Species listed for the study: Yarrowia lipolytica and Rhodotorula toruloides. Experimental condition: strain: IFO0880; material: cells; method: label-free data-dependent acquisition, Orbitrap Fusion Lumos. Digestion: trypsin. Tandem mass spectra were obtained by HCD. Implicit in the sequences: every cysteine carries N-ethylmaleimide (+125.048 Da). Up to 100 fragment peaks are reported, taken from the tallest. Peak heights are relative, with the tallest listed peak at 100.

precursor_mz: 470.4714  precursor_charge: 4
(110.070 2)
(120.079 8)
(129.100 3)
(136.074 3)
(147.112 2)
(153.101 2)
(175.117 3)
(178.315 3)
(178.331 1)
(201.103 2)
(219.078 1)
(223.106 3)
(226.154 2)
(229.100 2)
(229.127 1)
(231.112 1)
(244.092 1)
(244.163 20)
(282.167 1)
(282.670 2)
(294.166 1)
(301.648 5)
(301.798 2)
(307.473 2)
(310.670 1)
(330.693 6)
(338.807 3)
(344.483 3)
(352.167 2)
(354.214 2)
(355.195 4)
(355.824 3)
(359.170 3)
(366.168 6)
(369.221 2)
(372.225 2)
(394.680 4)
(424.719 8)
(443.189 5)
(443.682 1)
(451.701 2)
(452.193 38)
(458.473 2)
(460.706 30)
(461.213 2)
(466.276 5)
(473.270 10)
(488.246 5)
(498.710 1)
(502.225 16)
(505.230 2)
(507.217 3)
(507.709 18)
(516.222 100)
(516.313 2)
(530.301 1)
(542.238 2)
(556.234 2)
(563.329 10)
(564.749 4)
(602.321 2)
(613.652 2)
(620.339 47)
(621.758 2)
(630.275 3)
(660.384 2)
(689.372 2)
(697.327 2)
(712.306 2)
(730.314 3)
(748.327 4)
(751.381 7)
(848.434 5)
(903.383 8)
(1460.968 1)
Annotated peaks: 147.112: y1, 244.163: y2, 372.225: y3, 473.270: y4, 620.339: y5, 310.670: y5^2, 751.381: y6, 848.434: y7, 424.719: y7^2, 294.166: b2, 488.246: b4, 301.648: b5^2, 366.168: b6^2, 394.680: b7^2, 903.383: b8, 452.193: b8^2, 301.798: b8^3, 516.222: b9^2, 344.483: b9^3, 564.749: b10^2, 630.275: b11^2, 129.100: y1-H2O, 226.154: y2-H2O, 354.214: y3-H2O, 355.195: y3-NH3, 602.321: y5-H2O, 443.189: b8-H2O^2, 443.682: b8-NH3^2, 507.217: b9-H2O^2, 507.709: b9-NH3^2, 556.234: b10-NH3^2, 621.758: b11-NH3^2, 201.103: internal PM-CO, 229.100: internal PM, 244.092: internal NE, 110.070: H immonium, 120.079: F immonium
Rank 1: RHGHNEGDQPMFTQPK
ID confidence: firm
PTMs: none; Chemical formula: C79H119N27O25S; Monoisotopic mass: 1877.8591 Da; Backbone bonds with an ion: 13 of 15; Precursor neutral mass: 1877.856 Da